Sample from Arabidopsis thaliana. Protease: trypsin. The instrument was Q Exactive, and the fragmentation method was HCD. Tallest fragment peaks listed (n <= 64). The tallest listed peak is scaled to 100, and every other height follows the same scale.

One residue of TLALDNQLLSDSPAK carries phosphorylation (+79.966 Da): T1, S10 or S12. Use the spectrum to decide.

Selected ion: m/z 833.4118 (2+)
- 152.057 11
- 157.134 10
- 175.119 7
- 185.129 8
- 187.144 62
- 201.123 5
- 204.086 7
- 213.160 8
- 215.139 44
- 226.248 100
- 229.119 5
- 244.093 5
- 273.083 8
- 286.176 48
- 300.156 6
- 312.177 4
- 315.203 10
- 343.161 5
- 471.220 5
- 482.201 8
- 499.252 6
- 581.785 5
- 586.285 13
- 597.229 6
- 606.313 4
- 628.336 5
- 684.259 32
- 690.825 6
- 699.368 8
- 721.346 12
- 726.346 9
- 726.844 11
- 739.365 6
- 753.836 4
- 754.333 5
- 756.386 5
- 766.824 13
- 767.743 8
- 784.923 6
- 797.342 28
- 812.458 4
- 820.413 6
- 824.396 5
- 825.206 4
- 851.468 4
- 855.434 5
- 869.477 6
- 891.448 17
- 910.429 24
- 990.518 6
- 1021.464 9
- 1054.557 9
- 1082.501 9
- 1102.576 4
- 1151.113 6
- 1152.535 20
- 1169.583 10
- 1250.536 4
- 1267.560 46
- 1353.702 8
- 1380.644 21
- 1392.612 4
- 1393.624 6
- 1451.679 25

Ion evidence (y(4) at 482.201 and y(5) at 597.229) fits S12, not S10. Agreement with b(2) at 215.139, b(3) at 286.176 and y(11) at 1267.560 is found for S12 but not for T1. The location is S12: TLALDNQLLSDS[Phospho]PAK.

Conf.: very strong
Fragment ions: 187.144 a(2); 286.176 b(3); 1267.560 y(11); 215.139 b(2); 684.259 y(6); 797.342 y(7); 1451.679 y(13); 910.429 y(8); 1380.644 y(12); 1152.535 y(10); 586.285 y(6)-H3PO4; 726.844 y(13)++ iso1; 157.134 LA-CO internal; 315.203 y(3); 1169.583 y(11)-H3PO4; 1021.464 y(9)-NH3; 726.346 y(13)++; 1054.557 y(10)-H3PO4; 699.368 y(7)-H3PO4; 482.201 y(4); 185.129 LA internal; 1353.702 y(13)-H3PO4; 739.365 b(7)-NH3; 690.825 y(12)++; 499.252 y(5)-H3PO4; 869.477 b(8); 597.229 y(5); 300.156 ALD internal; 756.386 b(7); 628.336 b(6); 824.396 p-H2O++; 471.220 LDNQ internal; 229.119 LD internal; 343.161 LDN internal; 201.123 y(2)-NH3; 812.458 y(8)-H3PO4; 851.468 b(8)-H2O; 1250.536 y(11)-NH3